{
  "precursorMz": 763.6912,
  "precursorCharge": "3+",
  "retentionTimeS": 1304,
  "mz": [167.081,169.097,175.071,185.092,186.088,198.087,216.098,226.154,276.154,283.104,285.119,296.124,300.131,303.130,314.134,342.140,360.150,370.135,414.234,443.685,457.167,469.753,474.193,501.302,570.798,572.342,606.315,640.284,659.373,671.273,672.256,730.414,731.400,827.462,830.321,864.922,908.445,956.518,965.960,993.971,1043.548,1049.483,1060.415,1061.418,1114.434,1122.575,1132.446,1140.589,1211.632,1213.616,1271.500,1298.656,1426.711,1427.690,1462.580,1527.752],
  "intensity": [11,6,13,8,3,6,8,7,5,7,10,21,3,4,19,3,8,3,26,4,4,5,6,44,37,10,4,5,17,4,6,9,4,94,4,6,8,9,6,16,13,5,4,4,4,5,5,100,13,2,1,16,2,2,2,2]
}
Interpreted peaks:
int PS-18 167.081
int AP 169.097
b2 175.071
int PS 185.092
int QG 186.088
int SQ-18 198.087
int SQ 216.098
int PK 226.154
y2 276.154
b3-18 285.119
int PSE-18 296.124
int QGN 300.131
b3 303.130
int PSE 314.134
b4-18 342.140
b4 360.150
y8^2+ 414.234
b5-17 457.167
y9-18^2+ 469.753
b5 474.193
y4 501.302
y11^2+ 570.798
y5 572.342
y12^2+ 606.315
y6 659.373
y7 730.414
y8 827.462
y17^2+ 864.922
y18^2+ 908.445
y20^2+ 993.971
y10 1043.548
y21-17^2+ 1049.483
b11-18 1060.415
b11-17 1061.418
y11-18 1122.575
b12-17 1132.446
y11 1140.589
y12 1211.632
y13 1298.656
y14 1426.711
y15 1527.752
Best candidate: SSQGNSSNTQSAPSEPASAPKEK
Estimated probability: 0.99
Mods: none; Share of listed intensity explained: 91%; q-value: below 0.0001; Protein: Protein kinase C binding protein 1 (Zmynd8, Q80Y82)

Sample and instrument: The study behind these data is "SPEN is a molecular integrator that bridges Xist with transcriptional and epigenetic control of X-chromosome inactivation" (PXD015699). The sample analysed here came from Mus musculus. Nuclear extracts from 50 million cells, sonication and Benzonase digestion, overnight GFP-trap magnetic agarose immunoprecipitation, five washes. The sample: material: nuclear extract; extract: GFP-trap immunoprecipitate. The proteins had been digested by trypsin. The instrument was Q Exactive HF-X, and the fragmentation method was HCD.